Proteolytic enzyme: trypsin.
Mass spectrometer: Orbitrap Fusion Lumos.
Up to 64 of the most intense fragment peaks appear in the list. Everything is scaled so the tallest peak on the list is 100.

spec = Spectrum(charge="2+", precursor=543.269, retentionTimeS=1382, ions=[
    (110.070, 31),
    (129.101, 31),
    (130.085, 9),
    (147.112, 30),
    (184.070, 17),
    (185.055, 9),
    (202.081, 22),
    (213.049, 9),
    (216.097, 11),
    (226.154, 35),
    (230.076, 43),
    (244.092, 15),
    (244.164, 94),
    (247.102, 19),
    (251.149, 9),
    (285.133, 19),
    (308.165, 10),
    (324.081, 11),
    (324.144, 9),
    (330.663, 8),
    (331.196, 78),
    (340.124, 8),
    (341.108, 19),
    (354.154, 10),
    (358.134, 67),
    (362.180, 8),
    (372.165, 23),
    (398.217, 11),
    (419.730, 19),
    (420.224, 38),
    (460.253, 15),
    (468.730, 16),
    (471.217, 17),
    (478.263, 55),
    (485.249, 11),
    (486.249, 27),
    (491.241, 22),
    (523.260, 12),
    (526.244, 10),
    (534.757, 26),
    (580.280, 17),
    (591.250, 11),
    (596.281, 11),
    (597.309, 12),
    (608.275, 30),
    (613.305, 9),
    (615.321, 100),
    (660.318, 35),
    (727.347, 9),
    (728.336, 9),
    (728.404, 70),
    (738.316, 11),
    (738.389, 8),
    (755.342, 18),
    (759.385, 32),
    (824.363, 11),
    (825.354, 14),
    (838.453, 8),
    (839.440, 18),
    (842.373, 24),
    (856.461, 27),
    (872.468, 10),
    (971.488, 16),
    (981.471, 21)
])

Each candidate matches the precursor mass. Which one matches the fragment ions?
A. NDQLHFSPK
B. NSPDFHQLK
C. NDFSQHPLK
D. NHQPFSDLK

Candidate A: NDQLHFSPK. Matched b and y ions by option: 16 for A, 4 for B, 5 for C and 3 for D.

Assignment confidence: firm
Fragment matches:
- y1, 147.112
- y2, 244.164
- y3, 331.196
- y4, 478.263
- y5, 615.321
- y5++, 308.165
- y6, 728.404
- y7, 856.461
- y8, 971.488
- y8++, 486.249
- b2, 230.076
- b3, 358.134
- b4, 471.217
- b5, 608.275
- b6, 755.342
- b7, 842.373
- y1-H2O, 129.101
- y1-NH3, 130.085
- y2-H2O, 226.154
- y4-H2O, 460.253
- y5-H2O, 597.309
- y7-H2O, 838.453
- y7-NH3, 839.440
- y7-H2O++, 419.730
- y7-NH3++, 420.224
- b2-NH3, 213.049
- b3-H2O, 340.124
- b3-NH3, 341.108
- b5-NH3, 591.250
- b6-NH3, 738.316
- b7-H2O, 824.363
- b7-NH3, 825.354
- a2, 202.081
- a5, 580.280
- a6, 727.347
- p-NH3++, 534.757
- int. DQ-CO, 216.097
- int. DQ, 244.092
- int. LH, 251.149
- int. HF, 285.133
- int. HFS-H2O, 354.154
- int. HFS, 372.165
- int. LHF, 398.217
- int. LHFS, 485.249
- immonium H, 110.070